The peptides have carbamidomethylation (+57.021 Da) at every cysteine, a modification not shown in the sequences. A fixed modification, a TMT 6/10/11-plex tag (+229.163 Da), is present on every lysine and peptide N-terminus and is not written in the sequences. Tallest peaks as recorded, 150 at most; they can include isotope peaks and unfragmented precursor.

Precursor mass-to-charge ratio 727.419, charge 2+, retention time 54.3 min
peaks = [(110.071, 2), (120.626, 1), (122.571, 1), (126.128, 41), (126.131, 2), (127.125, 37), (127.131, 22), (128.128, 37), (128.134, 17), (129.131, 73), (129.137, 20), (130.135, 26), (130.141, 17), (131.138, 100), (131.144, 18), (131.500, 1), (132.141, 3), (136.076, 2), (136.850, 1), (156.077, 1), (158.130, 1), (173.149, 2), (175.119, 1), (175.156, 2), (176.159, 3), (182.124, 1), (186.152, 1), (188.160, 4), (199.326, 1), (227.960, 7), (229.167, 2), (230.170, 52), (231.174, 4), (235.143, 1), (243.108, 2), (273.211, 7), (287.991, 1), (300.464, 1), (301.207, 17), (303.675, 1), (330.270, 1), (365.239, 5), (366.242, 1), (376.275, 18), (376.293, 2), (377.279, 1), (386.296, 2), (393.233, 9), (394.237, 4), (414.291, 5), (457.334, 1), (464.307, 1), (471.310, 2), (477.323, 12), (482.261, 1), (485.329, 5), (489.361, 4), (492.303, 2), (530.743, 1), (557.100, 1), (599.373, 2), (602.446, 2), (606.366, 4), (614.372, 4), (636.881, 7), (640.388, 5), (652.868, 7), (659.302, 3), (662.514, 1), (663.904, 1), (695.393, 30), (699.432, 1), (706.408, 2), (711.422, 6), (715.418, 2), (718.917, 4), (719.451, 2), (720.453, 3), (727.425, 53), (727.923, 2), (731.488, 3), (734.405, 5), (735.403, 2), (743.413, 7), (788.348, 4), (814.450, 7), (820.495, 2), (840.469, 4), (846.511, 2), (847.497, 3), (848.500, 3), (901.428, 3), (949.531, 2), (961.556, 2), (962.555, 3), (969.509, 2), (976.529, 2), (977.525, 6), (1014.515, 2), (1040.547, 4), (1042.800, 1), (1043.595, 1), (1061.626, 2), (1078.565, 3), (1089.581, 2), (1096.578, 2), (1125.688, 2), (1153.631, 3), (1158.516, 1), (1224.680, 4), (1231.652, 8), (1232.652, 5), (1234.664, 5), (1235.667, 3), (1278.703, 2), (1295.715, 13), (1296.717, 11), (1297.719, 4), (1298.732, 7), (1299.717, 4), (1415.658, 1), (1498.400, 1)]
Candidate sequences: {"ALAEEAYTK": 0.99}
Modified residues: only the fixed ones | Formula: C60[13C]8H110N12[15N]2O20 | Calculated mass: 1452.8230 Da | Explained intensity: 64% | Cleavage: one end was not made by the enzyme
Peak labels: 126.128 -> reporter ion; 126.131 -> reporter ion; 127.125 -> reporter ion; 127.131 -> reporter ion; 128.128 -> reporter ion; 128.134 -> reporter ion; 129.131 -> reporter ion; 129.137 -> reporter ion; 130.135 -> reporter ion; 130.141 -> reporter ion; 131.138 -> reporter ion; 131.144 -> reporter ion; 132.141 -> reporter ion isotope; 136.076 -> Y immonium; 230.170 -> intact tag; 231.174 -> intact tag isotope; 273.211 -> a1; 301.207 -> b1; 376.275 -> y1; 377.279 -> y1 isotope; 386.296 -> a2; 414.291 -> b2; 457.334 -> a3; 477.323 -> y2; 485.329 -> b3; 614.372 -> b4; 640.388 -> y3; 711.422 -> y4; 715.418 -> a5; 743.413 -> b5; 814.450 -> b6; 840.469 -> y5; 969.509 -> y6; 1040.547 -> y7; 1078.565 -> b8; 1153.631 -> y8

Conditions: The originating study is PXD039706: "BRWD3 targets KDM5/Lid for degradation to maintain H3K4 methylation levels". In terms of species, the sample is from Drosophila melanogaster. Recorded for this sample: material: embryos; time: 18-24 h after egg laying; extract: anti-HA immunoprecipitation; mixed conditions: BRWD3-HA IP and Oregon-R control IP, 3 replicates each. Enzyme: trypsin. The measurements used Orbitrap Fusion as the mass spectrometer and HCD for fragmentation.